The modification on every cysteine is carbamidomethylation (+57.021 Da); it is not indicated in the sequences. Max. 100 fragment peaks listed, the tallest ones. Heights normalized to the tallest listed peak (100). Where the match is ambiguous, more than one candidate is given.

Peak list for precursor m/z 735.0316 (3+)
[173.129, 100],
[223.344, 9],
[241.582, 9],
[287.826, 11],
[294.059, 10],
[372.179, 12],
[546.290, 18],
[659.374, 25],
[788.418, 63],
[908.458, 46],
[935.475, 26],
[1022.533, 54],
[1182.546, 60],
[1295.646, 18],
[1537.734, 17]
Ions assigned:
a2+ 173.129
EIE internal 372.179
y4+ 546.290
y5+ 659.374
y6+ 788.418
b8+ 908.458
y7+ 935.475
y8+ 1022.533
y9+ 1182.546
y10+ 1295.646
y12+ 1537.734
Candidate sequences:
#1 SIQSLHNQICSFEIEIER	0.90
Modified residues: only the fixed ones
Precursor error: -0.4 ppm
Bonds covered: 8 of 17
From protein: TNF receptor-associated factor 3 (TRAF3, Q13114)
Species: Homo sapiens

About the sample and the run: The sample was prepared from Homo sapiens. The sample: strain: A431; material: epidermoid carcinoma cells. Protein digestion was performed with trypsin. The spectra were recorded with HCD fragmentation.